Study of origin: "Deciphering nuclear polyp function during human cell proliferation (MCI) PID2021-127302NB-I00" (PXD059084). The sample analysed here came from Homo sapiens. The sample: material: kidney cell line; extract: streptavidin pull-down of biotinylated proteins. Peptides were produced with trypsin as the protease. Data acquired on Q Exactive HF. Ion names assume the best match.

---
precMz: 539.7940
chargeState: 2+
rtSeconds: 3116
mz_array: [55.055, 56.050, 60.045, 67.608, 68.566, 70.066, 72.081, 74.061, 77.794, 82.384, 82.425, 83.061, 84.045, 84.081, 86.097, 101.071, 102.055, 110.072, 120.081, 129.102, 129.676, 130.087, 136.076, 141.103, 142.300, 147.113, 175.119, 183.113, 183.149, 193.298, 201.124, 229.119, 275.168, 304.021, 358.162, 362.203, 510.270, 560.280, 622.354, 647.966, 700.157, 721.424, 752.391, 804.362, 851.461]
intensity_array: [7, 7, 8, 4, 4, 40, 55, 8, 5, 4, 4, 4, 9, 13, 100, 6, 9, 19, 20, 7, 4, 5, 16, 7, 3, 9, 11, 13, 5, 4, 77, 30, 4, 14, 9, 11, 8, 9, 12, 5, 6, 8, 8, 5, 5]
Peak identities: y1 +K = 147.113; y2 +Q = 275.168; y3 +S = 362.203; y5 +FL = 622.354; y6 +V = 721.424; b2 +DL = 229.119; b3 +E = 358.162; y1-H2O = 129.102; y1-NH3 = 130.087; a2 = 201.124; imm. S = 60.045; imm. V = 72.081; imm. E-H2O = 84.045; imm. K-NH3 = 84.081; imm. L/I = 86.097; imm. Q = 101.071; imm. E = 102.055; imm. F = 120.081
Interpretation: DLEVFLSQK
Posterior probability: 99%
Other contenders: none close
PTMs: none | Molecular formula: C49H79N11O16 | Calculated monoisotopic mass: 1077.5706 Da | Error: +2.6 ppm | Explained intensity: 63% | Bonds covered: 6 of 8 | Species: Homo sapiens | Stretches of unproven order: D1-L2, F5-L6